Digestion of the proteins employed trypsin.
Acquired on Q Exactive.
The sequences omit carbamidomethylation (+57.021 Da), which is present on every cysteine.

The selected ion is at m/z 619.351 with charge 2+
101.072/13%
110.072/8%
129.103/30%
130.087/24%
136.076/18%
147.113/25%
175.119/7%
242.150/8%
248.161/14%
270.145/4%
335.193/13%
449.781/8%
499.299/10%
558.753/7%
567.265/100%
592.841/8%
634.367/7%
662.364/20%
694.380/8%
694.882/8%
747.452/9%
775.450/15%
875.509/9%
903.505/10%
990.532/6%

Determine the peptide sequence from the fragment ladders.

For precursor m/z 619.351 and charge 2+: neutral mass 1236.687 Da.

y-ion ladder, read starting at the C-terminus, from H2O plus a proton (19.018):
y1 147.113: +128.095 = K
y2 248.161: +101.048 = T
y3 335.193: +87.032 = S
Whole peptide (MH+) minus the last y ion: 902.50 = residues left unassigned

b series, read from the N-terminus, beginning at a proton (1.007):
b? 499.299: +498.292 = residues left unassigned
b? 662.364: +163.065 = Y
b? 775.450: +113.086 = L/I
b? 903.505: +128.055 = Q
b? 990.532: +87.027 = S
The gap from the last b ion to the whole peptide (MH+, less water) is 229.15, which corresponds to a gap (could be K + T, in either order)

Together the steps give {498.292}YLQSTK, with each open stretch written as its mass. L = Leu or Ile.

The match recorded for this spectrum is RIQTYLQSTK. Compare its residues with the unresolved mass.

RIQT accounts for the 498.292 gap (calc. 498.291).
The whole peptide comes to 1236.683 Da, against 1236.687 measured.

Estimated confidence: firm
What each peak is: 129.103: y1-H2O | 147.113: y1 | 130.087: y1-NH3 | 662.364: b5 | 136.076: Imm-Y | 775.450: b6 | 248.161: y2 | 335.193: y3 | 101.072: Imm-Q | 903.505: b7 | 499.299: b4 | 875.509: a7 | 747.452: a6 | 634.367: a5 | 990.532: b8